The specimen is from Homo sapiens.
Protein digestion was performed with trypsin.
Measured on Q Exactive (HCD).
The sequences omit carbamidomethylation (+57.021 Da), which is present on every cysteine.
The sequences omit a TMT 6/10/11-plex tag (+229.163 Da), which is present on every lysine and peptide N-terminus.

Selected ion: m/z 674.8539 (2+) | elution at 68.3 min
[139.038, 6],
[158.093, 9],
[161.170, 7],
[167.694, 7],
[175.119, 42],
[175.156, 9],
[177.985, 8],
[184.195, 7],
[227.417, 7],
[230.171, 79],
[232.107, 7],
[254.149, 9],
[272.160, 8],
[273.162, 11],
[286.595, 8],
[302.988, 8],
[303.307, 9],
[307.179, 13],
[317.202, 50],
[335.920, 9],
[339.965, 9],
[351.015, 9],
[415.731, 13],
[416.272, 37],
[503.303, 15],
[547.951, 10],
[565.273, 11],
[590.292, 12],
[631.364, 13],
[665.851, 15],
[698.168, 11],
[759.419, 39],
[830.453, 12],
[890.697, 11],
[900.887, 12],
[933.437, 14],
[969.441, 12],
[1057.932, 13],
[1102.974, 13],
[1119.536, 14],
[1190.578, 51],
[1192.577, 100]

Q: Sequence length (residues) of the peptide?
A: Length: 10 residues.

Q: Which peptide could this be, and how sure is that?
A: SVSQQASQER
Reliability: almost certain, 99%

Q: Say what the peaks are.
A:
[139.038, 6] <n/a>,
[158.093, 9] <y1-NH3>,
[161.170, 7] <n/a>,
[167.694, 7] <n/a>,
[175.119, 42] <y1>,
[175.156, 9] <n/a>,
[177.985, 8] <n/a>,
[184.195, 7] <n/a>,
[227.417, 7] <n/a>,
[230.171, 79] <intact tag>,
[232.107, 7] <n/a>,
[254.149, 9] <n/a>,
[272.160, 8] <n/a>,
[273.162, 11] <n/a>,
[286.595, 8] <n/a>,
[302.988, 8] <n/a>,
[303.307, 9] <n/a>,
[307.179, 13] <n/a>,
[317.202, 50] <b1>,
[335.920, 9] <n/a>,
[339.965, 9] <n/a>,
[351.015, 9] <n/a>,
[415.731, 13] <n/a>,
[416.272, 37] <b2>,
[503.303, 15] <b3>,
[547.951, 10] <n/a>,
[565.273, 11] <n/a>,
[590.292, 12] <y5>,
[631.364, 13] <b4>,
[665.851, 15] <prec-H2O^2+>,
[698.168, 11] <n/a>,
[759.419, 39] <b5>,
[830.453, 12] <b6>,
[890.697, 11] <n/a>,
[900.887, 12] <n/a>,
[933.437, 14] <y8>,
[969.441, 12] <n/a>,
[1057.932, 13] <n/a>,
[1102.974, 13] <n/a>,
[1119.536, 14] <n/a>,
[1190.578, 51] <n/a>,
[1192.577, 100] <n/a>